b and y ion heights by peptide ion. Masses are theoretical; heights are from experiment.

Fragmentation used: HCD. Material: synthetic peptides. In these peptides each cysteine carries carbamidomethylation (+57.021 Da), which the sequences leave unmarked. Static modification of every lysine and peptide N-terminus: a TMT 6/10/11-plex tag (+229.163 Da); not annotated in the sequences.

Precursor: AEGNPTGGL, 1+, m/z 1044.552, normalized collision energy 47
132.102 0.090 [y1]
189.123 0.140 [y2]
246.145 0.040 [y3]
301.207 1.000 [b1]
347.193 0.040 [y4]
430.250 0.900 [b2]
444.245 0.030 [y5]
487.271 0.500 [b3]
601.314 0.310 [b4]
698.367 0.030 [b5]

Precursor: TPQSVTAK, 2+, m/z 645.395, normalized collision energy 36
331.218 0.760 [b1]
376.276 0.150 [y1]
447.313 0.120 [y2]
480.290 0.130 [y7++]
548.361 0.360 [y3]
556.329 0.060 [b3]
643.361 0.110 [b4]
647.429 0.140 [y4]
734.461 0.240 [y5]
742.430 0.060 [b5]
843.477 0.050 [b6]
959.572 1.000 [y7]

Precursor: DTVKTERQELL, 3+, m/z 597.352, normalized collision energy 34
132.102 0.262 [y1]
245.186 0.215 [y2]
345.197 0.600 [b1]
446.245 0.215 [b2]
451.789 0.646 [b4++]
502.313 0.277 [b5++]
545.313 0.369 [b3]
566.834 0.923 [b6++]
623.372 0.185 [y8++]
644.885 0.400 [b7++]
658.388 0.323 [y5]
672.906 0.185 [y9++]
723.430 1.000 [y10++]
773.435 0.215 [b9++]
787.431 0.077 [y6]
888.479 0.092 [y7]

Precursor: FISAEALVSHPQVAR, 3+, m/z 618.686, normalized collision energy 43
175.119 0.210 [y1]
246.156 0.050 [y2]
285.672 0.060 [y5++]
345.224 0.060 [y3]
354.201 0.040 [y6++]
377.239 0.270 [b1]
397.717 0.010 [y7++]
473.283 0.080 [y4]
490.323 0.210 [b2]
570.336 1.000 [y5]
577.355 0.290 [b3]
648.392 0.380 [b4]
707.395 0.130 [y6]
777.434 0.810 [b5]
794.427 0.350 [y7]
848.472 0.720 [b6]
893.495 0.160 [y8]
961.556 0.180 [b7]
1006.579 0.040 [y9]
1060.624 0.040 [b8]
1077.616 0.030 [y10]
1147.656 0.010 [b9]
1364.728 0.010 [y13]

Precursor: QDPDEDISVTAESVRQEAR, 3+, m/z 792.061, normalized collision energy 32
175.119 0.160 [y1]
246.156 0.600 [y2]
358.229 0.150 [b1]
423.233 0.140 [y7++]
473.256 0.960 [b2]
503.257 0.050 [y4]
523.273 0.030 [y9++]
573.797 0.030 [y10++]
666.847 0.030 [y12++]
685.335 0.150 [b4]
723.389 0.450 [y13++]
780.902 0.090 [y14++]
814.378 0.060 [b5]
845.424 0.300 [y15++]
929.405 0.320 [b6]
936.463 0.040 [b15++]
951.464 1.000 [y17++]
1008.977 0.070 [y18++]
1042.489 0.060 [b7]
1045.538 0.030 [y9]
1065.013 0.420 [b17++]
1100.532 0.110 [b18++]

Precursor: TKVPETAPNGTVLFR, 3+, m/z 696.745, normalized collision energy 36
175.119 0.389 [y1]
322.187 0.056 [y2]
331.218 0.083 [b1]
344.742 0.389 [b2++]
394.276 0.667 [b3++]
435.271 0.056 [y3]
452.256 0.194 [y8++]
507.323 0.694 [b5++]
534.340 0.111 [y4]
557.847 0.667 [b6++]
593.366 0.639 [b7++]
635.388 0.056 [y5]
651.346 0.028 [y12++]
688.476 0.083 [b2]
692.409 0.194 [y6]
698.914 0.083 [b9++]
727.424 0.111 [b10++]
777.948 0.250 [b11++]
787.544 0.167 [b3]
806.452 0.250 [y7]
827.482 0.139 [b12++]
879.509 0.083 [y14++]
884.024 0.056 [b13++]
903.505 1.000 [y8]
957.559 0.167 [b14++]
974.542 0.194 [y9]
1013.640 0.083 [b5]
1075.589 0.333 [y10]
1114.687 0.083 [b6]
1185.724 0.194 [b7]
1204.632 0.083 [y11]
1301.685 0.861 [y12]
1400.753 0.083 [y13]

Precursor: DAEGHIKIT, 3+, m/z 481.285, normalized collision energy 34
233.150 0.012 [y2]
345.197 0.058 [b1]
370.182 1.000 [b5++]
416.234 0.070 [b2]
420.779 0.035 [y5++]
426.724 0.140 [b6++]
449.290 0.023 [y6++]
545.277 0.186 [b3]
590.407 0.349 [y3]
602.298 0.616 [b4]
605.353 0.058 [b7++]
703.492 0.151 [y4]
739.357 0.163 [b5]

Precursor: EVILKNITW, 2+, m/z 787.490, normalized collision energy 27
306.145 0.060 [y2]
359.213 0.170 [b1]
458.281 0.160 [b2]
521.357 0.150 [b5++]
533.272 0.020 [y4]
571.365 0.160 [b3]
578.379 0.290 [b6++]
634.921 0.880 [b7++]
684.449 0.100 [b4]
685.445 1.000 [b8++]
890.530 0.150 [y5]
1003.614 0.190 [y6]
1041.707 0.040 [b5]
1116.698 0.170 [y7]
1215.766 0.170 [y8]
1268.834 0.030 [b7]

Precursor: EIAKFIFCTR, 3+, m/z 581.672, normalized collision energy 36
175.119 0.540 [y1]
276.167 0.130 [y2]
359.213 0.480 [b1]
436.197 0.080 [y3]
450.800 0.560 [b4++]
472.297 0.190 [b2]
524.334 0.800 [b5++]
543.334 0.140 [b3]
580.876 1.000 [b6++]
583.266 0.220 [y4]
600.842 0.120 [y7++]
636.360 0.280 [y8++]
654.410 0.570 [b7++]
692.902 0.460 [y9++]
696.350 0.130 [y5]
734.425 0.270 [b8++]
784.949 0.350 [b9++]
843.418 0.220 [y6]
1160.744 0.030 [b6]
1200.676 0.020 [y7]
1271.713 0.020 [y8]

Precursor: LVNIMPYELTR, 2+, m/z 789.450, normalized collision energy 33
175.119 0.500 [y1]
343.254 1.000 [b1]
389.251 0.320 [y3]
442.323 0.400 [b2]
556.366 0.550 [b3]
669.450 0.710 [b4]
778.409 0.530 [y6]
800.490 0.930 [b5]
909.450 0.360 [y7]
1022.534 0.170 [y8]
1136.577 0.670 [y9]
1189.649 0.360 [b8]
1235.645 1.000 [y10]
1302.733 0.060 [b9]
1403.781 0.090 [b10]